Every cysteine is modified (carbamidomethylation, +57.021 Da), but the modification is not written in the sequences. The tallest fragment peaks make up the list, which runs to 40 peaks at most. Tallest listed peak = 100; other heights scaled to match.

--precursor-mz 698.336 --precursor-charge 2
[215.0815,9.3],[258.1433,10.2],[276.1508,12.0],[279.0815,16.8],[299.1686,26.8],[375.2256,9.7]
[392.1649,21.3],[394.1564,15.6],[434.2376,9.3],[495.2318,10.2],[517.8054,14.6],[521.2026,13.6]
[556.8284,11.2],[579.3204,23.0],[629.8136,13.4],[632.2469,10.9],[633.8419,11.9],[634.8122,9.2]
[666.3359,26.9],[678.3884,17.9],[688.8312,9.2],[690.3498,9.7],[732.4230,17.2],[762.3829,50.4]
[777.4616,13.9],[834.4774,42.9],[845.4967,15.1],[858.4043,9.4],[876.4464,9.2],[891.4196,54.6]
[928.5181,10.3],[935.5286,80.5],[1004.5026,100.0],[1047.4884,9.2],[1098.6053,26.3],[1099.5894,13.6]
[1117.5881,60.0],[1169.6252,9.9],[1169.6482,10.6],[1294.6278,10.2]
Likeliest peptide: MM[Oxidation]LLENCLVEK
Match confidence: tentative
Other candidates: M[Oxidation]MLLENCLVEK [tentative]
Protein's organism: Homo sapiens
Labelled peaks (top candidate): 276.1508 y2, 375.2256 y3, 762.3829 y6, 891.4196 y7, 1004.5026 y8, 1117.5881 y9, 279.0815 b2, 392.1649 b3, 258.1433 y2-H2O, 666.3359 precursor-CH4SO^2
Probable second peptide in the scan: LNAYTGVVYLQR, charge 2, m/z 698.88; its peaks: 299.1686 b3, 579.3204 y4, 678.3884 y5, 777.4616 y6, 834.4774 y7, 935.5286 y8, 1169.6252 y10

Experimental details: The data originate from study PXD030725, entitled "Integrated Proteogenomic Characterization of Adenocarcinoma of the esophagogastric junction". The biological source of the sample is Homo sapiens. Sample conditions: material: esophagogastric junction tissue. Digestion of the proteins employed trypsin. Run on autoflex.